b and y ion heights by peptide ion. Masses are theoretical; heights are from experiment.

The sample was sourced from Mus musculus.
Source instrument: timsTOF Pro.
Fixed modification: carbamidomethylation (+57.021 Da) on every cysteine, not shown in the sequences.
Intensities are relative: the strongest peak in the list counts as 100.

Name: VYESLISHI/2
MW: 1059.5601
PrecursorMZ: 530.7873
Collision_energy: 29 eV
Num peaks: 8
356.193 40 y3
392.182 10 b3
469.277 38 y4
479.214 8 b4
582.361 26 y5
669.393 47 y6
798.436 100 y7
961.499 44 y8

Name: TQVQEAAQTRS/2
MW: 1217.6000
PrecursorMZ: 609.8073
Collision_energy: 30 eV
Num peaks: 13
329.182 7 b3
363.199 30 y3
457.241 40 b4
491.257 50 y4
562.294 100 y5
586.283 47 b5
633.331 65 y6
728.357 28 b7
762.374 44 y7
856.416 17 b8
890.433 81 y8
957.464 17 b9
989.501 70 y9

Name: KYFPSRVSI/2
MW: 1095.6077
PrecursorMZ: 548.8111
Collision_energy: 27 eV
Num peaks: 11
439.234 27 b3
474.303 1 y4
536.287 4 b4
561.336 7 y5
623.319 1 b5
658.388 100 y6
779.420 2 b6
805.457 87 y7
878.488 3 b7
965.520 2 b8
968.520 49 y8

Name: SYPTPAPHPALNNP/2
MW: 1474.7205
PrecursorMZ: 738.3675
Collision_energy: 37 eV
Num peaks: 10
344.156 38 y3
348.155 52 b3
449.203 45 b4
617.293 100 b6
625.330 65 y6
762.389 44 y7
851.405 75 b8
859.442 40 y8
930.479 42 y9
1027.532 60 y10

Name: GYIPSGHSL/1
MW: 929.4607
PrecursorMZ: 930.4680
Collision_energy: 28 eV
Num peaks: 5
356.193 63 y3
413.214 100 y4
597.299 36 y6
710.383 42 y7
712.341 46 b7

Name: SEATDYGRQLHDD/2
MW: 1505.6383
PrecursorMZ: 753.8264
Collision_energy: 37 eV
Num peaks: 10
386.131 77 y3
389.167 36 b4
499.215 83 y4
504.194 100 b5
627.273 41 y5
667.257 98 b6
840.396 62 y7
880.380 98 b8
1003.459 73 y8
1008.438 98 b9